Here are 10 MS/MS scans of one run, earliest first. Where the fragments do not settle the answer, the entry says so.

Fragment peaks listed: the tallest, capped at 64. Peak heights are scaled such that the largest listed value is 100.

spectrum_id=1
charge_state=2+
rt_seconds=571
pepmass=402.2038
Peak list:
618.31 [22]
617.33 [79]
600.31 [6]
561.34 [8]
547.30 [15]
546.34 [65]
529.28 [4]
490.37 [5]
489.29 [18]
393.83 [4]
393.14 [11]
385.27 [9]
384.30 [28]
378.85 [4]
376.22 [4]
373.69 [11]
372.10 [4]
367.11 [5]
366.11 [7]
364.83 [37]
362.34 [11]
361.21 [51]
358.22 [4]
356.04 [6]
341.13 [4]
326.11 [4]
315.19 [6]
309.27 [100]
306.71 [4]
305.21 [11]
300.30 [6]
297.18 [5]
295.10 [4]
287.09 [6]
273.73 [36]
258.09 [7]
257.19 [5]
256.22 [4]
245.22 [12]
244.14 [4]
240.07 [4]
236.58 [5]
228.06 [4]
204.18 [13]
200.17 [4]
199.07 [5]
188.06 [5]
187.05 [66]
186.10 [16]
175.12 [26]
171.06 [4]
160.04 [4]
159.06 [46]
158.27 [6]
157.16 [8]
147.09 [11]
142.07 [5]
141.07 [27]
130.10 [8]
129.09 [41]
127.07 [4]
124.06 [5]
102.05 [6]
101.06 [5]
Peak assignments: 175.12 = y1 +R; 361.21 = y3 +GE; 489.29 = y4 +K; 245.22 = y4++; 546.34 = y5 +G; 273.73 = y5++; 617.33 = y6 +A; 309.27 = y6++; 373.69 = y7++ +E; 187.05 = b2 +GE; 258.09 = b3 +A; 157.16 = y1-H2O; 529.28 = y5-NH3; 600.31 = y6-NH3; 240.07 = b3-H2O; 297.18 = b4-H2O; 159.06 = a2; 393.14 = prec-H2O++; 362.34 = y3 13C; 490.37 = y4 13C; 547.30 = y5 13C; 618.31 = y6 13C
Match: GEAGKGER - 99%

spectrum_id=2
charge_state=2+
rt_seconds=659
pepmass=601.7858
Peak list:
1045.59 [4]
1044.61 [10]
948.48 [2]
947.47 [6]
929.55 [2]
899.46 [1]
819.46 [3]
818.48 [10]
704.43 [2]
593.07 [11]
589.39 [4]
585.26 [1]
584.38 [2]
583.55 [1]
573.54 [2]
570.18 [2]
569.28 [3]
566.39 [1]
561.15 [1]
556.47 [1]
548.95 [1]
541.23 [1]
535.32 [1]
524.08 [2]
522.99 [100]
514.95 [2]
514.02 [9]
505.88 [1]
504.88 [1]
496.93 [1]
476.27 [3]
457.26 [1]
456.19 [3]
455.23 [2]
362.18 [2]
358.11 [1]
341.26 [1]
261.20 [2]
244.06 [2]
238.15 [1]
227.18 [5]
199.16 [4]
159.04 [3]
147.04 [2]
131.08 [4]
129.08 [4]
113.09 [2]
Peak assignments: 261.20 = y2 +NK; 476.27 = y4 +NT; 589.39 = y5 +I; 704.43 = y6 +N(+0.98); 818.48 = y7 +N; 947.47 = y8 +E; 1044.61 = y9 +P; 522.99 = y9++; 159.04 = b2 +GT; 129.08 = y1-H2O; 514.02 = y9-H2O++; 131.08 = a2; 593.07 = prec-H2O++; 819.46 = y7 13C; 948.48 = y8 13C; 1045.59 = y9 13C
Match: GTPENN(+0.98)INTNK - 75%; alternatively GTPEN(+0.98)NINTNK - 15%; alternatively GTPENNIN(+0.98)TNK - 5%
Positional isomers that this scan does not fully resolve.

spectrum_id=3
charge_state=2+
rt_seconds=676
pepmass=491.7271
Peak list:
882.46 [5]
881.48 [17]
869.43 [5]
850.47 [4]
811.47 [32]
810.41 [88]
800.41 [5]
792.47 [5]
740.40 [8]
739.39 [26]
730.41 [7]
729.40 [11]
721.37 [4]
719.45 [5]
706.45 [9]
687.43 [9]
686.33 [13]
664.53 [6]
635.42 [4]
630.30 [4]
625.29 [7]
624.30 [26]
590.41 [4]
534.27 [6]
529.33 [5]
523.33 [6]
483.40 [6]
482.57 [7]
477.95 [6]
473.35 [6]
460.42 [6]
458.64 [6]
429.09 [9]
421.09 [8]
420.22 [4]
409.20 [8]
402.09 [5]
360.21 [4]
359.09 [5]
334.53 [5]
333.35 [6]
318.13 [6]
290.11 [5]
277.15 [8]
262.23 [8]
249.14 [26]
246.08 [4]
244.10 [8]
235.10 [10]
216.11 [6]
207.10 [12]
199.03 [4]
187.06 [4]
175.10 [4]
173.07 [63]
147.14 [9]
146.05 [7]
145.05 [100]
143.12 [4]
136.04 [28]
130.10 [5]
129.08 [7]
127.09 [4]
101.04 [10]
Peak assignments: 147.14 = y1 +K; 409.20 = y3 +FD; 523.33 = y4 +N; 624.30 = y5 +T; 739.39 = y6 +D; 810.41 = y7 +A; 881.48 = y8 +A; 173.07 = b2 +TA; 244.10 = b3 +A; 359.09 = b4 +D; 129.08 = y1-H2O; 792.47 = y7-H2O; 145.05 = a2; 216.11 = a3; 625.29 = y5 13C; 740.40 = y6 13C; 811.47 = y7 13C; 882.46 = y8 13C
Match: TAADTNFDK - 99%

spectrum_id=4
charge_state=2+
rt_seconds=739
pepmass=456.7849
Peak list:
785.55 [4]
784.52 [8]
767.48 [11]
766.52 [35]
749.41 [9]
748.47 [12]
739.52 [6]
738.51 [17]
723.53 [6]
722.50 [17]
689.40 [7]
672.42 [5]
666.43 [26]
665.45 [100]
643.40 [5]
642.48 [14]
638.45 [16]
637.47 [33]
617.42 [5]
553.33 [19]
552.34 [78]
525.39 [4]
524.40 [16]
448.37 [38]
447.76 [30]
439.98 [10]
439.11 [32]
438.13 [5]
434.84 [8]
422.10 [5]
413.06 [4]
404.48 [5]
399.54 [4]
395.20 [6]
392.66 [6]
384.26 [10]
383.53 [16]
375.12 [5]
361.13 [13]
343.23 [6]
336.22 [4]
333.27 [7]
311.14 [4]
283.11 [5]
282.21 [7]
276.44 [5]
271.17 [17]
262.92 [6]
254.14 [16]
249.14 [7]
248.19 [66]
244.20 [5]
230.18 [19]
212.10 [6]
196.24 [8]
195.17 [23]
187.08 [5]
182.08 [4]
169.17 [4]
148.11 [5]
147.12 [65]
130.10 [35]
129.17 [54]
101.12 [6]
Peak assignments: 147.12 = y1 +K; 248.19 = y2 +T; 361.13 = y3 +L; 642.48 = y6 +PAL; 271.17 = b2 +NR; 439.11 = b4 +PA; 552.34 = b5 +L; 665.45 = b6 +L; 766.52 = b7 +T; 129.17 = y1-H2O; 230.18 = y2-H2O; 343.23 = y3-H2O; 254.14 = b2-NH3; 748.47 = b7-H2O; 738.51 = a7; 447.76 = prec-H2O++; 439.98 = b4 13C; 553.33 = b5 13C; 643.40 = y6 13C; 666.43 = b6 13C; 767.48 = b7 13C
Match: NRPALLTK - 99%

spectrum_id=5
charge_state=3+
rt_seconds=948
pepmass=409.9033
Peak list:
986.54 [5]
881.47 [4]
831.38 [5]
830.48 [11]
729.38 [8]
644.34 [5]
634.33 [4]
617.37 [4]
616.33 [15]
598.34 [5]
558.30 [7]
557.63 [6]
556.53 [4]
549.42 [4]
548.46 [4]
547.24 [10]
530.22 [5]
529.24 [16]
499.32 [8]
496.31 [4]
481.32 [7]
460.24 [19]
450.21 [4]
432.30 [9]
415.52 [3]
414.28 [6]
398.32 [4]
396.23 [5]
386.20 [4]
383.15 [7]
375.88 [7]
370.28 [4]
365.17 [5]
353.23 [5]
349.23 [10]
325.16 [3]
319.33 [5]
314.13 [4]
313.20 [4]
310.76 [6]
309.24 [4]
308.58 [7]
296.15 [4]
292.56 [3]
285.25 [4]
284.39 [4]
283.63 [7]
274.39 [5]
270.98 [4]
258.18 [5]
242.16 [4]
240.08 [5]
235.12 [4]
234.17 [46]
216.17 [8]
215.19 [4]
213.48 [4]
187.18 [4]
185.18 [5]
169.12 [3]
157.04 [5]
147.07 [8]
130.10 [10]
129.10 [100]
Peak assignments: none made
Match: unknown

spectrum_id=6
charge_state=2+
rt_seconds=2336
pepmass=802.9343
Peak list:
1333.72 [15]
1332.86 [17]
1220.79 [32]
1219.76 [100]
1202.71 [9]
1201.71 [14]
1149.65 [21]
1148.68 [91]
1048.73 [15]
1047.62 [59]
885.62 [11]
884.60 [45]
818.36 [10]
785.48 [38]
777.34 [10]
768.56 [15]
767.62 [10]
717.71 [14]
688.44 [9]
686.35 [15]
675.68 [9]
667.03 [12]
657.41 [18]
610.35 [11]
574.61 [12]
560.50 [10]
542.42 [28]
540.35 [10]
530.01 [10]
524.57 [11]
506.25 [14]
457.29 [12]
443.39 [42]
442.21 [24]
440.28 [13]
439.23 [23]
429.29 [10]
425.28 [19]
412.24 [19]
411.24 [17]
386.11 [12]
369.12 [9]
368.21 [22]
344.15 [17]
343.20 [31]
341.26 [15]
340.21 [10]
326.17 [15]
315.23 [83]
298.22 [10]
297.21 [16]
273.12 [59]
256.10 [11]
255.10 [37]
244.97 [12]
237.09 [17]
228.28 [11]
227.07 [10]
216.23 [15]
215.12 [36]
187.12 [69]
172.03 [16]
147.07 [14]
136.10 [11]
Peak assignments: 147.07 = y1 +K; 315.23 = y3 +PA; 443.39 = y4 +K; 542.42 = y5 +V; 657.41 = y6 +D; 785.48 = y7 +Q; 884.60 = y8 +V; 1047.62 = y9 +Y; 524.57 = y9++; 1148.68 = y10 +T; 1219.76 = y11 +A; 610.35 = y11++; 1332.86 = y12 +L; 667.03 = y12++; 717.71 = y13++ +T; 172.03 = b2 +GN; 273.12 = b3 +T; 386.11 = b4 +L; 457.29 = b5 +A; 297.21 = y3-H2O; 425.28 = y4-H2O; 1201.71 = y11-H2O; 255.10 = b3-H2O; 368.21 = b4-H2O; 439.23 = b5-H2O; 540.35 = b6-H2O; 429.29 = a5; 136.10 = immonium Y; 885.62 = y8 13C; 1048.73 = y9 13C; 1149.65 = y10 13C; 1220.79 = y11 13C; 1333.72 = y12 13C
Match: GNTLATYVQDVKPAK - 99%

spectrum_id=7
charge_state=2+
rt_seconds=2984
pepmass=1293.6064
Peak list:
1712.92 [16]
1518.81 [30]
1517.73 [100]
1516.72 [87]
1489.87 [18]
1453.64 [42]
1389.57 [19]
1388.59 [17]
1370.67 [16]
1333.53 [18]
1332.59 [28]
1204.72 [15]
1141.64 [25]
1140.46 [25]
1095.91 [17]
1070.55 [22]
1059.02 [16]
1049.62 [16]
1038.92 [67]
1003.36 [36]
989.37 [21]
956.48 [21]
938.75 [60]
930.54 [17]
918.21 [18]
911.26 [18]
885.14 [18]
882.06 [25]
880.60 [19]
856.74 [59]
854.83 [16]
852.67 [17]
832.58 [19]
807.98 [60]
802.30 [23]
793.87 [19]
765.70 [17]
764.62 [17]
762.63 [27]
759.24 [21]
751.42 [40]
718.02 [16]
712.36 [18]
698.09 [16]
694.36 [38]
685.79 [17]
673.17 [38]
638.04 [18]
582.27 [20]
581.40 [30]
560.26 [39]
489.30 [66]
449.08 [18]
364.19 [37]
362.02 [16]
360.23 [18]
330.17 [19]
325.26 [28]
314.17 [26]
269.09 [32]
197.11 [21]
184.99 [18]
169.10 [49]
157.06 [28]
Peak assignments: 269.09 = y2 +SY; 582.27 = y5 +AIE; 1070.55 = y9; 184.99 = b2 +AI; 581.40 = b6; 694.36 = b7 +I; 751.42 = b8 +G; 1140.46 = b11 +PYE; 1388.59 = b13 +TM(+15.99); 1516.72 = b14 +Q; 1712.92 = b16 +PV; 938.75 = b17++ +Y; 325.26 = b4-H2O; 1370.67 = b13-H2O; 157.06 = a2; 1517.73 = b14 13C
Match: AISATHIGPYETM(+15.99)QPVYEAIESY - 99%

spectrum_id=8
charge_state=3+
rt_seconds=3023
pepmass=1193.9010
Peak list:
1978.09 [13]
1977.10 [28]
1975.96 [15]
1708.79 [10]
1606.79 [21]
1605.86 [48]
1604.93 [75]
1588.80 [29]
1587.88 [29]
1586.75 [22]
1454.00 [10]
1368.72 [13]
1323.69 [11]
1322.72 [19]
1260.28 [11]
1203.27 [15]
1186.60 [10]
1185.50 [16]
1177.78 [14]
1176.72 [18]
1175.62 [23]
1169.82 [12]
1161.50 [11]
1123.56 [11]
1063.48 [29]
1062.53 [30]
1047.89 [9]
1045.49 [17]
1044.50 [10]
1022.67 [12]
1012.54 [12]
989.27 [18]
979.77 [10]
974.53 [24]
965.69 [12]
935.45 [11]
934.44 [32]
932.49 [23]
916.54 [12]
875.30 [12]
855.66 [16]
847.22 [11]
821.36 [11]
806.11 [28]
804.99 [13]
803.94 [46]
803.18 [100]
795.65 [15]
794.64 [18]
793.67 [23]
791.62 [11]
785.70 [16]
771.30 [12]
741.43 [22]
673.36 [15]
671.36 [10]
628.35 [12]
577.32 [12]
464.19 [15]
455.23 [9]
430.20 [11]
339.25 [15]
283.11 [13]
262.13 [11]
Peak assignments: none made
Match: no peptide assigned

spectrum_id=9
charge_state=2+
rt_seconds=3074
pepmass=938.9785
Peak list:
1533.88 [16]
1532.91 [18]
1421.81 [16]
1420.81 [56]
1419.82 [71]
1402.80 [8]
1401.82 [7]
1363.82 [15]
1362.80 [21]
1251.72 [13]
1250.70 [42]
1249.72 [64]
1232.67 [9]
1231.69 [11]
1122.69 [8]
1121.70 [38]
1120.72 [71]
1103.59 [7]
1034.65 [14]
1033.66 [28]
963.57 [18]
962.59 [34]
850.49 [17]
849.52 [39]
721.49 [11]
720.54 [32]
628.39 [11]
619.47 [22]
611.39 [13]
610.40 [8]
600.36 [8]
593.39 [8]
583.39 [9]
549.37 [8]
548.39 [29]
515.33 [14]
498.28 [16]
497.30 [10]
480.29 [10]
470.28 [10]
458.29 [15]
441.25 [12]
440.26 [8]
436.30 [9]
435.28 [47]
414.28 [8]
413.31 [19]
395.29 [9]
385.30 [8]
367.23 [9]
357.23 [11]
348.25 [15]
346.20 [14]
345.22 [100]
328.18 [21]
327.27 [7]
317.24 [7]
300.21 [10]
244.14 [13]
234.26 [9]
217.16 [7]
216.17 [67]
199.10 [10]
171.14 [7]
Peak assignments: 234.26 = y2 +SK; 348.25 = y3 +N; 435.28 = y4 +S; 548.39 = y5 +L; 619.47 = y6 +A; 720.54 = y7 +T; 849.52 = y8 +E; 962.59 = y9 +I; 1033.66 = y10 +A; 1120.72 = y11 +S; 1249.72 = y12 +E; 1362.80 = y13 +L; 1419.82 = y14 +G; 1532.91 = y15 +L; 216.17 = b2 +TN; 345.22 = b3 +E; 458.29 = b4 +L; 515.33 = b5 +G; 628.39 = b6 +L; 1103.59 = y11-NH3; 1231.69 = y12-H2O; 1401.82 = y14-H2O; 1402.80 = y14-NH3; 199.10 = b2-NH3; 327.27 = b3-H2O; 328.18 = b3-NH3; 440.26 = b4-H2O; 441.25 = b4-NH3; 497.30 = b5-H2O; 498.28 = b5-NH3; 610.40 = b6-H2O; 611.39 = b6-NH3; 317.24 = a3; 600.36 = a6; 436.30 = y4 13C; 549.37 = y5 13C; 721.49 = y7 13C; 850.49 = y8 13C; 963.57 = y9 13C; 1034.65 = y10 13C; 1121.70 = y11 13C; 1250.70 = y12 13C; 1363.82 = y13 13C; 1420.81 = y14 13C; 1533.88 = y15 13C
Match: TNELGLESAIETALSNSK - 99%

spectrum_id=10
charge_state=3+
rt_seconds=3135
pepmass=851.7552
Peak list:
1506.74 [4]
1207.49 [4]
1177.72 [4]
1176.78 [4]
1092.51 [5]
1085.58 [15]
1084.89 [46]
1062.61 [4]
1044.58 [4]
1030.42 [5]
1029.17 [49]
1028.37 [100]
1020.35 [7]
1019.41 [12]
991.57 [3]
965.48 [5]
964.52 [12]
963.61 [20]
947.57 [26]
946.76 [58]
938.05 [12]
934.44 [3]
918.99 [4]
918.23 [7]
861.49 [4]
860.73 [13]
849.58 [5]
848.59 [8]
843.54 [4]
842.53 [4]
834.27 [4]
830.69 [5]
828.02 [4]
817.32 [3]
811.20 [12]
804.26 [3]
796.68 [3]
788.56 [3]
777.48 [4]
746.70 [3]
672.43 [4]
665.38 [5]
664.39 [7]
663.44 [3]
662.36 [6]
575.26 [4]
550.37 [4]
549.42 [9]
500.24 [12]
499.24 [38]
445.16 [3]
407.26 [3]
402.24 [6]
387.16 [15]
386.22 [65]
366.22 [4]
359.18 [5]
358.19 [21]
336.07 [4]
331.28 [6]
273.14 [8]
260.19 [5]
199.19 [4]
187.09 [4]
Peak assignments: none made
Match: unassigned

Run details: Proteolytic enzyme: trypsin. Fragment spectra were generated by HCD and measured on LTQ Orbitrap Elite. Fragment tolerance: 0.5 m/z.